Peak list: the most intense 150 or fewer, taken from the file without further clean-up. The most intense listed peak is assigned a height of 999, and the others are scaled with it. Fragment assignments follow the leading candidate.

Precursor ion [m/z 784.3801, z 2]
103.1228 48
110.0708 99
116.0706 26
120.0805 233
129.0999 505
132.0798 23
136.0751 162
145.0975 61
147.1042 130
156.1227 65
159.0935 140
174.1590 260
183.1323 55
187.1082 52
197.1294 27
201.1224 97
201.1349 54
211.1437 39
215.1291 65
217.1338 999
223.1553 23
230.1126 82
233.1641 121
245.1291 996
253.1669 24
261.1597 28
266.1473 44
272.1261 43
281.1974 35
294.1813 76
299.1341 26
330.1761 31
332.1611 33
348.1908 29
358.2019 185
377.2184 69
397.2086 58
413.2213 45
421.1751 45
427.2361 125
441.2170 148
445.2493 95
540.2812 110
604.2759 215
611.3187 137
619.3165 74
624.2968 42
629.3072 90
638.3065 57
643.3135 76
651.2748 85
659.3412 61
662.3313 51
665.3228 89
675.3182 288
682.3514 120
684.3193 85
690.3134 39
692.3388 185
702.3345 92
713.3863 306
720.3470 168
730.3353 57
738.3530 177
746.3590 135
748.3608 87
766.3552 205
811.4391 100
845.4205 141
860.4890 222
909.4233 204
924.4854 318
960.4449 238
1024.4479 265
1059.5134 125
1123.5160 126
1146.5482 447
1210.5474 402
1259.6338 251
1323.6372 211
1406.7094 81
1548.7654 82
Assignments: y_2 (294.1813), y_3 (441.2170), y_4 (604.2759), y_5 (675.3182), y_6 (746.3590), y_7 (909.4233), y_8 (1024.4479), y_9 (1123.5160), y_10 (1210.5474), y_11 (1323.6372), b_2 (245.1291), b_4 (445.2493), b_6 (659.3412), y_3-64 (377.2184), y_4-64 (540.2812), y_5-64 (611.3187), y_7-64 (845.4205), y_8-64 (960.4449), y_9-64 (1059.5134), y_10-64 (1146.5482), y_11-64 (1259.6338), y_12-64 (1406.7094), b_4-18 (427.2361), a_2 (217.1338), SV internal (187.1082), IS internal (201.1224), FI-28 internal (233.1641), FI internal (261.1597), FIS internal (348.1908), DYAA internal (421.1751), Imm-F (120.0805), Imm-Y (136.0751)
Best match: PFISVDYAAYM(ox)FK, probability 0.99
Modifications: oxidation on M11
Elemental formula: C76H106N14O20S
Share of listed intensity explained: 57%
Cleavage: one end was not made by the enzyme
Residues whose order the peaks leave open: P1-F2, F12-K13

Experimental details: Digestion protease: trypsin.